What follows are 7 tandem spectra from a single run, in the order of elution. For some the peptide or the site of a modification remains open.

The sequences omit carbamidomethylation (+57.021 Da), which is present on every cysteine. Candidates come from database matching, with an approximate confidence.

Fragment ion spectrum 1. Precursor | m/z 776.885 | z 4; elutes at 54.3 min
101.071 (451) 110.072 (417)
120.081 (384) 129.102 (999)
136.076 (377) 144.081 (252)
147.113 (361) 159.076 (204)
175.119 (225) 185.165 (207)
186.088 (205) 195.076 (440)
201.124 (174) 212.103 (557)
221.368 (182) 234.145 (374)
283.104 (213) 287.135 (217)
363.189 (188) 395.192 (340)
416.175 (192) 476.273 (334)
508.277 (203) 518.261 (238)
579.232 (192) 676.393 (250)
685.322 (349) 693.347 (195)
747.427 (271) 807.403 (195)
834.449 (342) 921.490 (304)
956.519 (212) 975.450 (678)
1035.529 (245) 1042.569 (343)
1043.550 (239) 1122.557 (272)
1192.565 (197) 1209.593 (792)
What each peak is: {"147.113": "y1 +K", "234.145": "y2 +S", "363.189": "y3 +E", "476.273": "y4 +L", "676.393": "y6 +SI", "747.427": "y7 +A", "834.449": "y8 +S", "921.490": "y9 +S", "1035.529": "y10 +N", "518.261": "y10^2", "1122.557": "y11 +S", "1209.593": "y12 +S", "159.076": "b2 +TG", "287.135": "b3 +Q", "416.175": "b4 +E", "579.232": "b5 +Y", "975.450": "b9", "685.322": "b13^2", "129.102": "y1-H2O", "1192.565": "y12-NH3", "186.088": "internal-GQ", "201.124": "internal-IS", "212.103": "internal-NP", "395.192": "internal-PPAE", "508.277": "internal-PPAEI", "101.071": "imm. Q", "136.076": "imm. Y"}
Candidate peptides:
1. TGQEYKPGNPPAEIGQNISSNSSASILESK at M+1 (prob. 0.85)
2. anything else (prob. 0.15)
Chemical formula: C131H211N37O50 | Calculated monoisotopic mass: 3102.5106 Da | Backbone bonds with an ion: 17 of 29 | Protein: Bifunctional glutamate/proline--tRNA ligase (EPRS1, P07814) | Organism: Homo sapiens

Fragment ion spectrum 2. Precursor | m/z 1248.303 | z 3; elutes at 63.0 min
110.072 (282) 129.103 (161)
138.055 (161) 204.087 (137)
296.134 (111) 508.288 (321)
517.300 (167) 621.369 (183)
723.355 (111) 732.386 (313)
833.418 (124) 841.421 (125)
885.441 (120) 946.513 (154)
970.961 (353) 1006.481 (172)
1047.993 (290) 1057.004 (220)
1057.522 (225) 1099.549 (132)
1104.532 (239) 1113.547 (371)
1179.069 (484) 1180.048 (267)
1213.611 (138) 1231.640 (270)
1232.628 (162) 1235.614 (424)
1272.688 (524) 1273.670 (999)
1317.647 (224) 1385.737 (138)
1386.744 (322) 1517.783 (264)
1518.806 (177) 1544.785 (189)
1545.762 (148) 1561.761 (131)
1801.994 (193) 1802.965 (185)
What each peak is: {"517.300": "y5", "732.386": "y7 +SQ", "946.513": "y9 +TI", "1273.670": "y12 +PTQ[+0.9840]", "1386.744": "y13 +L", "1517.783": "y14 +M", "1802.965": "y17 +ATL", "1213.611": "y24^2", "1561.761": "y30^2", "508.288": "b5", "621.369": "b6 +I", "1317.647": "b12", "723.355": "b14^2 +AG", "1544.785": "b15 +V", "841.421": "b16^2 +H", "970.961": "b19^2 +SGD", "1006.481": "b20^2 +A", "1057.004": "b21^2 +T", "1113.547": "b22^2 +L", "1179.069": "b23^2 +M", "1235.614": "b24^2 +L", "129.103": "y1-H2O", "1047.993": "b21-H2O^2", "1104.532": "b22-H2O^2", "296.134": "internal-SHA", "110.072": "imm. H"}
Candidate peptides:
1. VISHAISEHVEDAGVHSGDATLMLPTQ[+0.9840]TISQGAIEK (prob. 0.85)
2. VISHAISEHVEDAGVHSGDATLMLPTQTISQGAIEK at M+1 (prob. 0.05)
Chemical formula: C160H260N44O57S | Calculated monoisotopic mass: 3741.8520 Da | Backbone bonds with an ion: 15 of 35 | Protein: Carbamoyl-phosphate synthase [ammonia], mitochondrial (CPS1, P31327) | Organism: Homo sapiens

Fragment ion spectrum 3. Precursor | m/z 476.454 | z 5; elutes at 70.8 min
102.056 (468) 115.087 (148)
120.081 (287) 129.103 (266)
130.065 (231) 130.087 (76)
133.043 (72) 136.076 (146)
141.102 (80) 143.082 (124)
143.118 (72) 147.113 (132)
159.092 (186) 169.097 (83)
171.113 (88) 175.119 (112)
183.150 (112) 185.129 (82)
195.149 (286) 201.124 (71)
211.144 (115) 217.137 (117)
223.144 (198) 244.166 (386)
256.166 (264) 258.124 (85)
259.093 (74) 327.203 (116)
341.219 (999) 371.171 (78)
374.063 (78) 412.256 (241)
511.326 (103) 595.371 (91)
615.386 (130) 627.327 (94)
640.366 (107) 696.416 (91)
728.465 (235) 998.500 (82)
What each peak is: {"147.113": "y1 +K", "244.166": "y2 +P", "341.219": "y3 +P", "171.113": "y3^2", "412.256": "y4 +A", "511.326": "y5 +V", "640.366": "y6 +E", "143.082": "b2 +AA", "256.166": "b3 +I", "327.203": "b4 +A", "129.103": "y1-H2O", "130.087": "y1-NH3", "115.087": "a2", "141.102": "internal-AP-CO", "169.097": "internal-AP", "183.150": "internal-PL-CO", "185.129": "internal-AI", "211.144": "internal-PL", "258.124": "internal-AW", "259.093": "internal-EE", "102.056": "imm. E", "133.043": "imm. C(cam)", "159.092": "imm. W"}
Candidate peptides:
1. AAIAWEAGKPLCIEEVEVAPPK (prob. 0.90)
Chemical formula: C108H172N26O32S | Calculated monoisotopic mass: 2377.2352 Da | Backbone bonds with an ion: 9 of 21 | Protein: All-trans-retinol dehydrogenase [NAD(+)] ADH4 (ADH4, P08319) | Organism: Homo sapiens

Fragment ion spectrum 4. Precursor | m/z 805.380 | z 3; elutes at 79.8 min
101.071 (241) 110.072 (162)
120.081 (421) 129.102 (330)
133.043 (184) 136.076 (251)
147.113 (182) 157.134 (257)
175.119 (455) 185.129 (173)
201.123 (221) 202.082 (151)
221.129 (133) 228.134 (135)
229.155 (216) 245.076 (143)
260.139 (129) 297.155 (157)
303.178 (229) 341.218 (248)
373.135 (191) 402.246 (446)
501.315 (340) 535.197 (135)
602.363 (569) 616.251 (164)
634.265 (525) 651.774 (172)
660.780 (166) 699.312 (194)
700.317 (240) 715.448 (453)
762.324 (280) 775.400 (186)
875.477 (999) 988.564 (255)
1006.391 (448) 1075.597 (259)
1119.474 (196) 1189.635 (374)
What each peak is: {"175.119": "y1 +R", "303.178": "y2 +Q", "402.246": "y3 +V", "501.315": "y4 +V", "602.363": "y5 +T", "715.448": "y6 +L", "875.477": "y7 +C", "988.564": "y8 +L", "1075.597": "y9 +S", "1189.635": "y10 +N", "201.123": "internal-SL", "202.082": "internal-NS", "228.134": "internal-VQ", "245.076": "internal-ED", "373.135": "internal-QED", "101.071": "imm. Q", "120.081": "imm. F", "133.043": "imm. C(cam)"}
Candidate peptides:
1. [+42.0106]-M[+15.9949]GFCSVQEDINSLCLTVVQR (prob. 0.99)
Chemical formula: C100H164N28O35S3 | Calculated monoisotopic mass: 2413.1076 Da | Backbone bonds with an ion: 10 of 19 | Protein: Hydroxymethylglutaryl-CoA synthase, mitochondrial (HMGCS2, P54868) | Organism: Homo sapiens

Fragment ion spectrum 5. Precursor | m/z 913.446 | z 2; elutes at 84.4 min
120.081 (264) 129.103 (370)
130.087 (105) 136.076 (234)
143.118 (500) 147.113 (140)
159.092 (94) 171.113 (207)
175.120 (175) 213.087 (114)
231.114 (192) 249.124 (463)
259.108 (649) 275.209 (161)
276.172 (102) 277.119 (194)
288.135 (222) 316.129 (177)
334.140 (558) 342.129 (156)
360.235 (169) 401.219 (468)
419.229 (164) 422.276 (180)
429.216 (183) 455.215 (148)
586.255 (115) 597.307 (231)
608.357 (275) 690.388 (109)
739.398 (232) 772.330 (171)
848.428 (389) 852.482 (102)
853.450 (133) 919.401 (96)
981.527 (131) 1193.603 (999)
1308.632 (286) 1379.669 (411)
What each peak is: {"147.113": "y1 +K", "275.209": "y2 +K", "422.276": "y3 +F", "608.357": "y4 +W", "739.398": "y5 +M", "852.482": "y6 +I", "981.527": "y7 +E", "1193.603": "y9 +PD", "597.307": "y9^2", "1308.632": "y10 +D", "1379.669": "y11 +A", "277.119": "b2 +EF", "334.140": "b3 +G", "129.103": "y1-H2O", "130.087": "y1-NH3", "259.108": "b2-H2O", "316.129": "b3-H2O", "429.216": "b4-H2O", "249.124": "a2", "143.118": "internal-GI-CO", "171.113": "internal-GI", "213.087": "internal-DP", "276.172": "internal-FK", "342.129": "internal-PDE", "455.215": "internal-PDEI", "586.255": "internal-PDEIM", "772.330": "internal-PDEIMW", "120.081": "imm. F", "159.092": "imm. W"}
Candidate peptides:
1. EFGIADPDEIMWFKK (prob. 0.99)
Chemical formula: C86H124N18O24S | Calculated monoisotopic mass: 1824.8757 Da | Backbone bonds with an ion: 12 of 14 | Protein: Peroxisomal acyl-coenzyme A oxidase 1 (ACOX1, Q15067) | Organism: Homo sapiens

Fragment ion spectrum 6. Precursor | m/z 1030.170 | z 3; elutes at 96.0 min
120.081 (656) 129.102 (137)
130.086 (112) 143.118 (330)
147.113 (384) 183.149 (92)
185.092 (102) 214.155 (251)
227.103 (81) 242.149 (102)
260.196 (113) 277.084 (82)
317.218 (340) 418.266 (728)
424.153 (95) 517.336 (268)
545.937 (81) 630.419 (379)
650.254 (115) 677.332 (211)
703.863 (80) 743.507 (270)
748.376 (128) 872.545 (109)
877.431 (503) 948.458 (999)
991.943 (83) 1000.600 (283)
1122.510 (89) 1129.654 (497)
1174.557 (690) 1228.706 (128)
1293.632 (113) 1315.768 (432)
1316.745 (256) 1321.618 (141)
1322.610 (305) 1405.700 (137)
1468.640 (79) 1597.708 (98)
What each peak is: {"147.113": "y1 +K", "260.196": "y2 +I", "317.218": "y3 +G", "418.266": "y4 +T", "517.336": "y5 +V", "630.419": "y6 +L", "743.507": "y7 +I", "872.545": "y8 +E", "1000.600": "y9 +Q", "1129.654": "y10 +E", "1228.706": "y11 +V", "1315.768": "y12 +S", "129.102": "y1-H2O", "130.086": "y1-NH3", "227.103": "internal-PE", "120.081": "imm. F"}
Candidate peptides:
1. [+43.0058]-QFAPIHAEAPEFMEMSVEQEILVTGIK at M+1 (prob. 0.50)
2. [+43.0058]-Q[+0.9840]FAPIHAEAPEFMEMSVEQEILVTGIK (prob. 0.40)
Protein: ATP synthase F(1) complex subunit beta, mitochondrial (ATP5F1B, P06576) | Organism: Homo sapiens

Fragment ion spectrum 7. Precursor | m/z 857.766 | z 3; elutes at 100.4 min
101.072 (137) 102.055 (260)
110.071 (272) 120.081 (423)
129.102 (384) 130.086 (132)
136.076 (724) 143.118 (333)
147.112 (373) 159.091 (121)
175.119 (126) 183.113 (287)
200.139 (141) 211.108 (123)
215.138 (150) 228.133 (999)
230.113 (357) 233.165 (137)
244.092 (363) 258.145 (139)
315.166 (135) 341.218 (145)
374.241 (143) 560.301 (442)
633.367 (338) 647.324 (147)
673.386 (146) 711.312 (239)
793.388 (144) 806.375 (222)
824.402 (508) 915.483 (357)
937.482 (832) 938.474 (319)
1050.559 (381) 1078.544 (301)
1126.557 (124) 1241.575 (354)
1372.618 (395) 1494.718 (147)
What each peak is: {"147.112": "y1 +K", "374.241": "y3 +VQ", "560.301": "y5 +GE", "673.386": "y6 +L", "915.483": "y8 +NQ", "1078.544": "y9 +Y", "711.312": "b6", "824.402": "b7 +L", "937.482": "b8 +L", "1050.559": "b9 +L", "647.324": "b11^2 +NE", "129.102": "y1-H2O", "130.086": "y1-NH3", "258.145": "y2-NH3", "806.375": "b7-H2O", "200.139": "internal-LN-CO", "228.133": "internal-LN", "244.092": "internal-NE", "341.218": "internal-LLN", "101.072": "imm. Q", "102.055": "imm. E", "110.071": "imm. H", "136.076": "imm. Y"}
Candidate peptides:
1. [+42.0106]-MELAHSLLLNEEAYNQLGEVQK (prob. 0.99)
Chemical formula: C112H179N29O38S | Calculated monoisotopic mass: 2570.2687 Da | Backbone bonds with an ion: 11 of 21 | Protein: HEAT repeat-containing protein 5A (HEATR5A, Q86XA9) | Organism: Homo sapiens

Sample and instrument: The biological source of the sample is Homo sapiens. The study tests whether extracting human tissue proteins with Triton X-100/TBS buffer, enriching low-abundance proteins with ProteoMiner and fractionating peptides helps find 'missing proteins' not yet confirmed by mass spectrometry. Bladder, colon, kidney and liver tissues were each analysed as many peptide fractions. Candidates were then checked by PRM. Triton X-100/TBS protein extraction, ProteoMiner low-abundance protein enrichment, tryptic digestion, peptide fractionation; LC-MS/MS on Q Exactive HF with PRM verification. Experimental condition: material: liver tissue; method: LC-MS/MS, Q Exactive HF. Proteolysis was carried out with trypsin. Fragmentation: HCD.